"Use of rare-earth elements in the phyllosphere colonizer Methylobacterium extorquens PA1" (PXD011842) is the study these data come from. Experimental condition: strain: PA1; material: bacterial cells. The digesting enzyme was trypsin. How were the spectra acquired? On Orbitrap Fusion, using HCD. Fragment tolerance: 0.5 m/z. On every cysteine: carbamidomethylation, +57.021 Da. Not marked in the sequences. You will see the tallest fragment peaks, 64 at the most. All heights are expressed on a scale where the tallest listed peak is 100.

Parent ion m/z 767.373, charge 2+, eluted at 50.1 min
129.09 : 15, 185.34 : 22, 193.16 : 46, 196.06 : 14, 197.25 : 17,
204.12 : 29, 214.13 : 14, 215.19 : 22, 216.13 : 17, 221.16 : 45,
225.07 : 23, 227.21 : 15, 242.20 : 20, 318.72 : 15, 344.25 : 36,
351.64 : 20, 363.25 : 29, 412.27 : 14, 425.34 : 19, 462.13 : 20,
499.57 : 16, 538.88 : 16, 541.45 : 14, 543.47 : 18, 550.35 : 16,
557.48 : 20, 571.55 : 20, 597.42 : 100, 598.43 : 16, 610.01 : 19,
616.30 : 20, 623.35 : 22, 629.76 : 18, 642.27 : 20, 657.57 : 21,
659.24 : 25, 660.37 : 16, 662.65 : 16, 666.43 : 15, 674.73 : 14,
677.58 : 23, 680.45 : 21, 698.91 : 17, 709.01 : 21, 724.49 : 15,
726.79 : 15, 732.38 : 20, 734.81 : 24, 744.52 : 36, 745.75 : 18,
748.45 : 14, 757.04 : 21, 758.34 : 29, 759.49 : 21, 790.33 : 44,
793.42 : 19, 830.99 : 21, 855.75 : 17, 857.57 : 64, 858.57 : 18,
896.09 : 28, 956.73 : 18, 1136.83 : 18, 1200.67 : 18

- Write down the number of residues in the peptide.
  13 residues.

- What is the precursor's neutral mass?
  Evaluating 2 × (m/z − 1.00728) gives 1532.731 Da.

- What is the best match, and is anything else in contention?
  * GYIDEVIM(+15.99)PHSTR (0.99)

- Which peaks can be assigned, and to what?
  a(2) (193.16); b(2) (221.16); y(3) (363.25); y(9)++ (543.47); a(5) (550.35); y(5) (597.42); y(5) isotope (598.43); y(11)++ (657.57); y(6) (744.52); p-H2O++ (758.34); b(7) (790.33); y(7) (857.57); y(7) isotope (858.57); y(8) (956.73); y(10) (1200.67)